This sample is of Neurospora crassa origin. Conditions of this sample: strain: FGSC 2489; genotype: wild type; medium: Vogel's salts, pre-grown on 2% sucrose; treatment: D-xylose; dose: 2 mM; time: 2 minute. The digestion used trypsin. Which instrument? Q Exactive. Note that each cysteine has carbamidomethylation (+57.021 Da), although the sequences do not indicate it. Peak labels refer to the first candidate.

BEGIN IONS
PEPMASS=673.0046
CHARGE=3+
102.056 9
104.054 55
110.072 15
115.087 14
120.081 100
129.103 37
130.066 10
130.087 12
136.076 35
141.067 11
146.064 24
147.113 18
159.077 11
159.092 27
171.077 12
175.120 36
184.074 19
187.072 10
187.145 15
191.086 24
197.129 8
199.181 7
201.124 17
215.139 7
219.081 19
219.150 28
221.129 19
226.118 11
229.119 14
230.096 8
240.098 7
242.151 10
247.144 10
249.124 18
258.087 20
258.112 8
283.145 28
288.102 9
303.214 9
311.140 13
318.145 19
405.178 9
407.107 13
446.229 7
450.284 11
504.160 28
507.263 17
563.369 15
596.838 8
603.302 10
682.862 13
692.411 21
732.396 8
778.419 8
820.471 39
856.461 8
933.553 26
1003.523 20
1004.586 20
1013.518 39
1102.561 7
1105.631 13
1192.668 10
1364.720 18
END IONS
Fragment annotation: 102.056 = imm. E | 104.054 = imm. M | 120.081 = imm. F | 175.120 = y1 | 191.086 = a2 | 219.081 = b2 | 219.150 = internal FV-CO | 221.129 = internal TF-CO | 242.151 = internal IQ | 247.144 = internal FV | 249.124 = internal TF | 288.102 = b3-H2O | 303.214 = y2 | 450.284 = y3 | 563.369 = y4 | 596.838 = y10++ | 682.862 = y12++ | 692.411 = y5 | 732.396 = y13++ | 820.471 = y6 | 856.461 = y15++ | 933.553 = y7 | 1004.586 = y8 | 1105.631 = y9 | 1192.668 = y10 | 1364.720 = y12
Top candidate: MSSTFVGN[Deamidated]STAIQELFKR
Est. probability: 95%
Other contenders: none
Formula: C88H141N23O29S; Calculated monoisotopic mass: 2015.9986 Da; Share of listed intensity explained: 48%; Cleavages seen: 14 of 17; Protein's organism: Neurospora crassa; Measured neutral mass: 2015.992 Da